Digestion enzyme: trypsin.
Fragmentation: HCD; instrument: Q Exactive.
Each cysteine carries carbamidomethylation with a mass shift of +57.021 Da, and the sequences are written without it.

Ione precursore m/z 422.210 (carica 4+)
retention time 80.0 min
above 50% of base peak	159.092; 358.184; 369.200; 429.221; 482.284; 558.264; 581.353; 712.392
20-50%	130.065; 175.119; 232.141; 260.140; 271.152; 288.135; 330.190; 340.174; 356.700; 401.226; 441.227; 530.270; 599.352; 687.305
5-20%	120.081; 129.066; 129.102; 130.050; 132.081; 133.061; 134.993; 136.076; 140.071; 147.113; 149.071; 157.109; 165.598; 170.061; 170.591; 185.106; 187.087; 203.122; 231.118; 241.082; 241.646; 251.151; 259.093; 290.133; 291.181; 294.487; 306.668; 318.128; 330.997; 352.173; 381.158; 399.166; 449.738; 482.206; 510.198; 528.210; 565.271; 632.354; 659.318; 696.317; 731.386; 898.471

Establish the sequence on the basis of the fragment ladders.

With m/z 422.210 and charge 4+, the precursor has a neutral mass of 1684.811 Da.

y-ion series, C-terminus onward, starting at 19.018 (water plus a proton):
y1 175.119: +156.101 = R
y2 232.141: +57.022 = G
y3 369.200: +137.059 = H
y4 482.284: +113.084 = L/I
y5 581.353: +99.069 = V
y6 712.392: +131.039 = M
y7 898.471: +186.079 = W
Subtracting the last y ion from MH+: 787.35 = a stretch of undetermined residues

b series, read from the N-terminus, beginning at a proton (1.007):
b2 271.152: +270.145 = maybe N + R; order not shown
b3 358.184: +87.032 = S
b4 429.221: +71.037 = A
b5 558.264: +129.043 = E
b6 687.305: +129.041 = E

b 687.305 plus y 898.471 differs from the neutral mass plus two protons by 101.05 = T

Putting the steps together: [270.145 Da]SAEETWMVLHGR. This is not a full sequence. Each L may be isoleucine.

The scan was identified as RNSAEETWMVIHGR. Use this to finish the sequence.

RN accounts for the 270.145 gap (calc. 270.144).
Calculated mass 1684.810 Da; observed 1684.811 Da.

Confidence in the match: 0.99
Assignments: 175.119 y1 +R, 232.141 y2 +G, 369.200 y3 +H, 185.106 y3++, 482.284 y4 +I, 241.646 y4++, 581.353 y5 +V, 291.181 y5++, 712.392 y6 +M, 356.700 y6++, 898.471 y7 +W, 449.738 y7++, 271.152 b2 +RN, 358.184 b3 +S, 429.221 b4 +A, 558.264 b5 +E, 687.305 b6 +E, 659.318 b11++, 157.109 y1-H2O, 352.173 y3-NH3, 441.227 y7-NH3++, 340.174 b3-H2O, 170.591 b3-H2O++, 330.190 a3, 401.226 a4, 530.270 a5, 203.122 int(MV-CO), 231.118 int(MV), 241.082 int(EE-H2O), 251.151 int(IH), 259.093 int(EE), 260.140 int(TW-CO), 288.135 int(TW), 290.133 int(WM-CO), 318.128 int(WM), 159.092 Imm-W